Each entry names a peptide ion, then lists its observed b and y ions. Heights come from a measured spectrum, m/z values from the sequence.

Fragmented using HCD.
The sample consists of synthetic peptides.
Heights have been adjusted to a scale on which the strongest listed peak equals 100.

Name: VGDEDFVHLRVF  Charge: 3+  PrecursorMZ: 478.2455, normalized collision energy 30
```text
157.10/8 <b2>
166.09/2 <y1>
265.15/2 <y2>
272.12/2 <b3>
336.20/12 <y5(2+)>
385.74/4 <y6(2+)>
421.26/15 <y3>
459.27/10 <y7(2+)>
506.74/3 <b9(2+)>
516.19/2 <b5>
516.78/11 <y8(2+)>
534.34/23 <y4>
581.31/18 <y9(2+)>
584.79/7 <b10(2+)>
638.82/21 <y10(2+)>
663.26/4 <b6>
667.33/100 <y11(2+)>
671.40/53 <y5>
770.47/20 <y6>
917.54/7 <y7>
1032.56/6 <y8>
1161.61/1 <y9>
```

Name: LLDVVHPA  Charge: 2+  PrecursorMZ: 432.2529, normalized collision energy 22
```text
187.11/4 <y2>
227.18/31 <b2>
324.17/5 <y3>
342.20/7 <b3>
375.71/3 <y7(2+)>
423.24/9 <y4>
441.27/2 <b4>
522.30/8 <y5>
637.33/100 <y6>
677.40/2 <b6>
750.41/18 <y7>
```

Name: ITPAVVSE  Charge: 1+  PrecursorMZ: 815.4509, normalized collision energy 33
```text
215.14/21 <b2>
235.09/23 <y2>
312.19/8 <b3>
334.16/10 <y3>
383.23/56 <b4>
433.23/10 <y4>
482.30/74 <b5>
581.37/23 <b6>
601.32/100 <y6>
```

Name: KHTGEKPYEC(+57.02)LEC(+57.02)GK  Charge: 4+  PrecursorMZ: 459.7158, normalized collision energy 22
```text
147.11/2 <y1>
182.59/1 <y3(2+)>
204.13/7 <y2>
247.11/4 <y4(2+)>
266.16/4 <b2>
303.65/8 <y5(2+)>
314.50/1 <b8(3+)>
357.51/12 <b9(3+)>
364.16/43 <y3>
367.21/1 <b3>
383.66/10 <y6(2+)>
410.86/37 <b10(3+)>
448.55/6 <b11(3+)>
471.25/3 <b8(2+)>
491.57/1 <b12(3+)>
493.21/100 <y4>
524.23/2 <y13(3+)>
535.77/37 <b9(2+)>
553.27/4 <b5>
563.92/2 <b14(3+)>
569.92/4 <y14(3+)>
578.24/3 <y9(2+)>
606.29/39 <y5>
615.78/82 <b10(2+)>
642.29/1 <y10(2+)>
672.32/16 <b11(2+)>
706.81/2 <y11(2+)>
735.32/2 <y12(2+)>
736.85/3 <b12(2+)>
766.32/11 <y6>
```

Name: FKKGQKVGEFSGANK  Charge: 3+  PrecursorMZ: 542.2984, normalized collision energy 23
```text
147.11/5 <y1>
231.15/3 <b4(2+)>
261.16/3 <y2>
276.17/29 <b2>
359.22/13 <b6(2+)>
404.27/3 <b3>
408.76/23 <b7(2+)>
437.27/4 <b8(2+)>
476.25/2 <y5>
501.79/10 <b9(2+)>
575.32/6 <b10(2+)>
611.31/36 <y12(2+)>
618.84/3 <b11(2+)>
623.31/6 <y6>
675.36/100 <y13(2+)>
682.87/10 <b13(2+)>
717.44/3 <b6>
739.41/4 <y14(2+)>
739.89/12 <b14(2+)>
752.36/3 <y7>
809.38/16 <y8>
908.45/4 <y9>
```

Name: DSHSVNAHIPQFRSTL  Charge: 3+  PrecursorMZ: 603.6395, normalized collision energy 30
```text
340.13/4 <b3>
424.69/72 <b8(2+)>
424.73/25 <y7(2+)>
427.16/2 <b4>
481.23/17 <b9(2+)>
526.23/1 <b5>
549.81/1 <y9(2+)>
623.35/5 <y5>
640.27/2 <b6>
691.88/2 <y12(2+)>
711.31/22 <b7>
735.40/13 <y13(2+)>
751.41/4 <y6>
803.93/3 <y14(2+)>
848.46/100 <y7>
961.55/5 <y8>
```